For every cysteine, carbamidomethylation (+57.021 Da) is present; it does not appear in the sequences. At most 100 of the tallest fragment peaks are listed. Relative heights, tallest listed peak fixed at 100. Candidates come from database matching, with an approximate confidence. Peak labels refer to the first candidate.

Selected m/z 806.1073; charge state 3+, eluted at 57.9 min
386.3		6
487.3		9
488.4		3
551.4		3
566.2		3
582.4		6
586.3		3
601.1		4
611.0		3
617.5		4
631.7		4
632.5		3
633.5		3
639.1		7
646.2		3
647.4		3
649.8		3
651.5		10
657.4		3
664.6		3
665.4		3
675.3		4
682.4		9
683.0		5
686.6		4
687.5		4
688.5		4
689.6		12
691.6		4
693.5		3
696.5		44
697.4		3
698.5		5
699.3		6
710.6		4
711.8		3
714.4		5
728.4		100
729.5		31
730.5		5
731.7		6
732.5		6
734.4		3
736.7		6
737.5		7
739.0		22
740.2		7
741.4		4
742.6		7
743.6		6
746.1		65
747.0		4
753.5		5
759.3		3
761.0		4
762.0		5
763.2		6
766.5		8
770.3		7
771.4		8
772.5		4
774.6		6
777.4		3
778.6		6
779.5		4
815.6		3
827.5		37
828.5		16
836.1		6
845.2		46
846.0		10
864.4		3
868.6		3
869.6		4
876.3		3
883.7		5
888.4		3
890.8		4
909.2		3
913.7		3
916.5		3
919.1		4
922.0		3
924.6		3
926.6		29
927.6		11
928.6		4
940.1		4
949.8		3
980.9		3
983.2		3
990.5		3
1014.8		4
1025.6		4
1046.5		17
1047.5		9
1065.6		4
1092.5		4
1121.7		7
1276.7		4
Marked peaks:
y6: 728.4
y7: 827.5
y8: 926.6
y9: 1025.6
b11: 1276.7
b12(2+): 696.5
b13(2+): 746.1
b15(2+): 845.2
y6 M+1: 729.5
y7 M+1: 828.5
Putative peptide: AYSQLTKEELLDVVVPNQTLR, confident
Modifications: none | Monoisotopic mass: 2415.3009 Da | Matched intensity: 45% | Bond coverage: 5 of 20 | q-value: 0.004 | Protein match: RNA-binding protein (TCDM_00524, V5BSB1) | Taxon: Trypanosoma cruzi

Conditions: This sample is of Trypanosoma cruzi Dm28c origin. Recorded for this sample: strain: Dm28c; genotype: wild type. Enzyme: trypsin. Spectra were acquired on LTQ Orbitrap XL ETD. Fragment masses are of low resolution, good to about 0.5 m/z.